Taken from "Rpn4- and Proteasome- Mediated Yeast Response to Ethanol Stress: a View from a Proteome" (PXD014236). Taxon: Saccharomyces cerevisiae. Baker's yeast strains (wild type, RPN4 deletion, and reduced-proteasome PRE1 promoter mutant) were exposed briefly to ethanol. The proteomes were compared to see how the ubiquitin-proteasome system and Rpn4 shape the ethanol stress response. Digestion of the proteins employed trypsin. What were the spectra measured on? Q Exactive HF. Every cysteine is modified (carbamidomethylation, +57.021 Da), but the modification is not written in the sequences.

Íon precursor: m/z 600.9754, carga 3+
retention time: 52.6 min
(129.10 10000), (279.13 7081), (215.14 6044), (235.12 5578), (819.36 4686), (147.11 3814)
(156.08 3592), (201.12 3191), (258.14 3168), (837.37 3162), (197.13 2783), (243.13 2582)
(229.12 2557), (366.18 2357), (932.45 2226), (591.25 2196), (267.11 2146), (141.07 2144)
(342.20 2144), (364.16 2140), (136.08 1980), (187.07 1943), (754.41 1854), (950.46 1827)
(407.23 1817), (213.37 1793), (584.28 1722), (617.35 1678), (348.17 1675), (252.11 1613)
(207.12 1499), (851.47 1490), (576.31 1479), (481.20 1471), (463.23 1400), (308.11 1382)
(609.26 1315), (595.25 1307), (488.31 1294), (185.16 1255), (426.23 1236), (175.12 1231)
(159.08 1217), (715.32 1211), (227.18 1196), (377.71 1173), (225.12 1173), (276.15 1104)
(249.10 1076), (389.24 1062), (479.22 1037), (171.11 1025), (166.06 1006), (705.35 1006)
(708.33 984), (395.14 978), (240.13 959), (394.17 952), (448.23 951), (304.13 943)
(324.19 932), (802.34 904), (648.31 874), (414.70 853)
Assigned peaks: 147.11 [y1 +K], 276.15 [y2 +E], 389.24 [y3 +I], 488.31 [y4 +V], 617.35 [y5 +E], 754.41 [y6 +H], 377.71 [y6^2], 851.47 [y7 +P], 426.23 [y7^2], 243.13 [b2 +EI], 609.26 [b5 +NHD], 837.37 [b7 +LD], 950.46 [b8 +L], 129.10 [y1-H2O], 258.14 [y2-H2O], 225.12 [b2-H2O], 591.25 [b5-H2O], 819.36 [b7-H2O], 932.45 [b8-H2O], 584.28 [b10-NH3^2], 648.31 [b11-H2O^2], 215.14 [a2], 342.20 [internal-LDL], 364.16 [internal-PHE], 366.18 [internal-HDL], 463.23 [internal-DLPH], 481.20 [internal-HDLD], 576.31 [internal-PHEVI]
Candidate sequences:
* EINHDLDLPHEVIEK, probability 99%
Calculated mass: 1799.9054 Da
From protein: tRNA-aminoacylation cofactor ARC1 (ARC1, P46672)
Species: Saccharomyces cerevisiae
Measured neutral mass: 1799.904 Da
Termini: one end was not made by the enzyme
Order taken from the database: E1-I2, N3-D5, L6-D7